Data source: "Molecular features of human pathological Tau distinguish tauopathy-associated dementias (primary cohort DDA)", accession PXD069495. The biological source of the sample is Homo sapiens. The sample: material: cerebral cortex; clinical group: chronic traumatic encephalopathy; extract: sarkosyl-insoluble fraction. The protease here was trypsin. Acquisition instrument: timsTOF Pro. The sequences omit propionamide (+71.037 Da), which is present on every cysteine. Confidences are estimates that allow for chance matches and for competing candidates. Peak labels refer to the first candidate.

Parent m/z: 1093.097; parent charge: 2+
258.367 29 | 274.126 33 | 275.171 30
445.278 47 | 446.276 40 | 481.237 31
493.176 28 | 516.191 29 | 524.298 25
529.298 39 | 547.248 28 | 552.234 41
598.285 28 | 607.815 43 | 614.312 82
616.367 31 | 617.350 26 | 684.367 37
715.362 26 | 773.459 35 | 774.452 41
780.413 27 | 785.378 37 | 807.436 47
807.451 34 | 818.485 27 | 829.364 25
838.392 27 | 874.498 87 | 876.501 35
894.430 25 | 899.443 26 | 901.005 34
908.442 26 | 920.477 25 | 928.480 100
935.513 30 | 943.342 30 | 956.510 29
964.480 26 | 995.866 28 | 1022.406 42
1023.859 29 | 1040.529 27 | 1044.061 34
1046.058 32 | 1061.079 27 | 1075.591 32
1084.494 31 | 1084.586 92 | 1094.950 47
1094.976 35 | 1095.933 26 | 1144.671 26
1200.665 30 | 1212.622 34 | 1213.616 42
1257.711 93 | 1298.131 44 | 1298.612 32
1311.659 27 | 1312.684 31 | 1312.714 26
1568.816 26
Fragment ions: nothing assigned
ID: no confident match